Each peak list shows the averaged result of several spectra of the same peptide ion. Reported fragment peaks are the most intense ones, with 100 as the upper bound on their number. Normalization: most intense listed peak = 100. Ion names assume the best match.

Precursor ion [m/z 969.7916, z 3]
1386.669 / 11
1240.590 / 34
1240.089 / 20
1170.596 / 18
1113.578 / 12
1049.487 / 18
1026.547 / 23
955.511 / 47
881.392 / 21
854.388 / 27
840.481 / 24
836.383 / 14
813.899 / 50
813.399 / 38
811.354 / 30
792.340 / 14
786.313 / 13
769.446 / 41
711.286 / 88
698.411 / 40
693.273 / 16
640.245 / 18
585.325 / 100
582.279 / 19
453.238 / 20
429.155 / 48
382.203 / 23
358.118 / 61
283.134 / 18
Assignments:
* 585.33 = y7
* 698.41 = y8
* 769.45 = y9
* 840.48 = y10
* 955.51 = y11
* 1026.55 = y12
* 1113.58 = y13
* 1170.60 = y14
* 1386.67 = y16
* 813.40 = y19(2+)
* 1049.49 = y24(2+)
* 1240.09 = y28(2+)
* 358.12 = b3
* 429.16 = b4
* 640.25 = b6
* 711.29 = b7
* 881.39 = b9
* 693.27 = b7-H2O
* 792.34 = b8-H2O
* 283.13 = internal-APN
* 382.20 = internal-PNAV
* 453.24 = internal-PNAVA
* 582.28 = internal-PNAVAE
* 813.90 = y19(2+) M+1
* 1240.59 = y28(2+) M+1
Top hit: [Acetyl]-AEDAPNAVAEGSQPAASEGSADAALPAAAGAK [0.99]
Modified residues: acetylation on the N-terminus; Formula: C120H191N35O49; Stretches of unproven order: A1-D3, P5-N6, E10-Q13, P14-A16, S17-E18, P26-K32

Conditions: This sample is of Zea mays origin. The spectra were recorded with CID fragmentation.